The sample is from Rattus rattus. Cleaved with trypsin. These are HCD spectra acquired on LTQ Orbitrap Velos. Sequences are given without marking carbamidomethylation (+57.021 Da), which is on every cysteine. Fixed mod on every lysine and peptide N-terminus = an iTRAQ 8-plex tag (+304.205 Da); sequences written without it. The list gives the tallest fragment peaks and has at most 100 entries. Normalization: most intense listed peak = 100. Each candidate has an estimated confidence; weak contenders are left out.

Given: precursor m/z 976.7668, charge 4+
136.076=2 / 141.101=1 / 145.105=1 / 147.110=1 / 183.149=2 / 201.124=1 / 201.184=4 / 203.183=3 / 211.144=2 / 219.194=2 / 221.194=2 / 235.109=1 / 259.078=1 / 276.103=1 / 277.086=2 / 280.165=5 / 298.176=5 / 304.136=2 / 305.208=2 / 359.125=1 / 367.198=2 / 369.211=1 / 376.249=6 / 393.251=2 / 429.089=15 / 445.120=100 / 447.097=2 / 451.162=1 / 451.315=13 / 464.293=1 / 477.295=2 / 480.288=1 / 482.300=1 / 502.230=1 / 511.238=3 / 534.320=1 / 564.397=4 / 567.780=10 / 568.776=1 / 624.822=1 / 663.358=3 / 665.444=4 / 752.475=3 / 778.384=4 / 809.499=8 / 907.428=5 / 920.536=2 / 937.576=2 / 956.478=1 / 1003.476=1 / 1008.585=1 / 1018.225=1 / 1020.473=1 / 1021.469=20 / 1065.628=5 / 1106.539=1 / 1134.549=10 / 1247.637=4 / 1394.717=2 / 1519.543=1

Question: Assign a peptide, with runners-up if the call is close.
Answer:
  ATGEDENILFSPLSIALAM[+15.9949]GVM[+15.9949]ELGAQGSTLK: 99%

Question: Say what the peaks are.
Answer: 1021.469 b7, 451.315 y1, 1134.549 b8, 809.499 y5, 376.249 b1, 280.165 internal SPL-H2O, 907.428 b6, 1065.628 y8, 298.176 internal SPL, 778.384 b5, 1247.637 b9, 665.444 y3, 564.397 y2, 663.358 b4, 752.475 y4, 477.295 b2, 304.136 internal M[+15.9949]GV, 1394.717 b10, 305.208 whole tag, 920.536 y6-NH3, 276.103 internal AM[+15.9949]G, 534.320 b3, 482.300 internal PLSIA, 1008.585 y7, 451.162 internal M[+15.9949]GVM[+15.9949], 1003.476 b7-H2O

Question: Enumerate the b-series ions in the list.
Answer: b1, b2, b3, b4, b5, b6, b7, b8, b9 and b10.

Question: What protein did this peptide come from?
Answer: Neuroserpin (Serpini1, Q9JLD2, Rattus norvegicus), residues 39 to 70.